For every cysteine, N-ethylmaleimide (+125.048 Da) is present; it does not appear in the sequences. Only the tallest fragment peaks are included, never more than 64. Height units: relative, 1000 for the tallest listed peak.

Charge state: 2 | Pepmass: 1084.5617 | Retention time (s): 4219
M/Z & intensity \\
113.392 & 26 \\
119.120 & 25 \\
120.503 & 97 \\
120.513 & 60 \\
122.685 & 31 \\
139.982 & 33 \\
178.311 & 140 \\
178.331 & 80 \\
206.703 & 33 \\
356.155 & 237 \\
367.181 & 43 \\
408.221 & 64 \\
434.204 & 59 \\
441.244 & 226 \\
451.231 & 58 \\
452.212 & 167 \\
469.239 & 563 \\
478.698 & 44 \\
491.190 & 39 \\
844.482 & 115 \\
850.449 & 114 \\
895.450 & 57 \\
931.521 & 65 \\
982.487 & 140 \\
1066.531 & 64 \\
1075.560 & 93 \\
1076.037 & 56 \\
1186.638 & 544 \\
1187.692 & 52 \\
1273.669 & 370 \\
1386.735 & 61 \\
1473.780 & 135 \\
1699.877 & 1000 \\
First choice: PGSNIPESLSPASSPSLASLTR, probability 90%
Mods: none | Matched intensity: 82% | Neutral mass: 2167.109 Da | Cleavage: one end was not made by the enzyme
Fragment assignments: {"b4": 356.155, "a5": 441.244, "b5-H2O": 451.231, "b5-NH3": 452.212, "b5": 469.239, "y8": 844.482, "y17^2": 850.449, "b9": 895.450, "y9": 931.521, "b10": 982.487, "p-H2O^2": 1075.560, "p-NH3^2": 1076.037, "y12": 1186.638, "y13": 1273.669, "y14": 1386.735, "y15": 1473.780, "y17": 1699.877}

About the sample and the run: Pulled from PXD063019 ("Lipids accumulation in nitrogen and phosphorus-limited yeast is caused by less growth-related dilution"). The study covers Yarrowia lipolytica and Rhodotorula toruloides. Protein digestion was performed with trypsin. The peptide ions were fragmented by HCD.